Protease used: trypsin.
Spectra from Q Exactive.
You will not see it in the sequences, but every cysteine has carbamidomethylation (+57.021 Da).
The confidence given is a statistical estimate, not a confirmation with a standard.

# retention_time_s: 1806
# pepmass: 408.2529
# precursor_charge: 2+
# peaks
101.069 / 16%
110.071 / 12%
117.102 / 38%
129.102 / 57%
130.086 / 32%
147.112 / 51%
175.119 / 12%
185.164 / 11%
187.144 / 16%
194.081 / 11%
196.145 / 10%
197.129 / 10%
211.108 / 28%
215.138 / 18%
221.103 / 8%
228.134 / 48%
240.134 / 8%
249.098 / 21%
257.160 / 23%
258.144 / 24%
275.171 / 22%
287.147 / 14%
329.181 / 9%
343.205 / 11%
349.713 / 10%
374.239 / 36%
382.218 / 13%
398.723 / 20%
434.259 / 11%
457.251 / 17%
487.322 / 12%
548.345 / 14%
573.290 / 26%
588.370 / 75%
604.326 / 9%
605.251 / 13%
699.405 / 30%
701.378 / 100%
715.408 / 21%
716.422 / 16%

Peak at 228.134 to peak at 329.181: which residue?
Measured gap 101.047 versus residue mass 101.048: a match to threonine (T).

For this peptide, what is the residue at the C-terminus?
It is lysine (K).

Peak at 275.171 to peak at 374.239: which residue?
A difference of 99.068 is observed; it matches valine (V), residue mass 99.068.

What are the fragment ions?
101.07 = imm(Q), 129.10 = y1-H2O, 130.09 = y1-NH3, 147.11 = y1, 187.14 = int TI-CO, 197.13 = int TI-H2O, 211.11 = b2-NH3, 215.14 = int TI, 228.13 = b2, 257.16 = y2-H2O, 258.14 = y2-NH3, 275.17 = y2, 329.18 = b3, 349.71 = y6-H2O 2+, 374.24 = y3, 487.32 = y4, 588.37 = y5, 699.41 = y6-NH3, 716.42 = y6

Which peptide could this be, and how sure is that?
VQTIVQK - 99%

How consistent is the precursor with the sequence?
The computed m/z is 408.2529; the error is therefore 0.0 ppm.

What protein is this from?
AT05261p (CG31652, Q58CJ1), residues 1768 to 1774.

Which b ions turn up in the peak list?
b2 and b3.

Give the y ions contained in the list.
y1, y2, y3, y4, y5 and y6.